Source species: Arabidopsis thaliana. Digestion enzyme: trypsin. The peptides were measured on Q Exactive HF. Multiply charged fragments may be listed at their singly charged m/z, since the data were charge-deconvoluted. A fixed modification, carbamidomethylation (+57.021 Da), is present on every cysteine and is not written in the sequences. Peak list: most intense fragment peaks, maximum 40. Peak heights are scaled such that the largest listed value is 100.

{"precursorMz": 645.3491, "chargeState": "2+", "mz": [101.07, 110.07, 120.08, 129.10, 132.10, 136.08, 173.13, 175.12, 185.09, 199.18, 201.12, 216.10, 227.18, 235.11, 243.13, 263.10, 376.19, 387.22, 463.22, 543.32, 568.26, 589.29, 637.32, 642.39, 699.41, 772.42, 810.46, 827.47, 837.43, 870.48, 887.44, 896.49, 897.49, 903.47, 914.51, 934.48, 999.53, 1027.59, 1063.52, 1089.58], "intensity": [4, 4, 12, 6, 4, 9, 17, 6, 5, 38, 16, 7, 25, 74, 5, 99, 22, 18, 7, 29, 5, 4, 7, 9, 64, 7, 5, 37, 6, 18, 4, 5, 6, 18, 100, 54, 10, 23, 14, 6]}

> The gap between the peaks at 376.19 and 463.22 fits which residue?
Taking the difference yields 87.03, in agreement with serine (S), residue mass 87.03.

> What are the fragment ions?
ion	m/z
y1	132.10
y4	387.22
y5	543.32
y6	642.39
y7	699.41
y8	827.47
y9	914.51
y10	1027.59
b2	263.10
b3	376.19
b4	463.22
b8	903.47
y9-H2O	896.49
y9-NH3	897.49
a2	235.11
LS-CO internal	173.13
PS internal	185.09
LS internal	201.12
SQ internal	216.10
Imm-Q	101.07
Imm-F	120.08

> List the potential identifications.
DFLSQGVRPSAL
Assignment confidence: very likely, 90%

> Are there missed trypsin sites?
Zero.

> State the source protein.
Beta-glucosidase 23 (BGLU23, Q9SR37), residues 508 to 519 (shared; other genes: 1).

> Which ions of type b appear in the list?
b2, b3, b4 and b8.

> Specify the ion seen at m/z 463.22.
m/z 463.22 corresponds to b4, i.e. the first 4 residues (DFLS), charge 1+.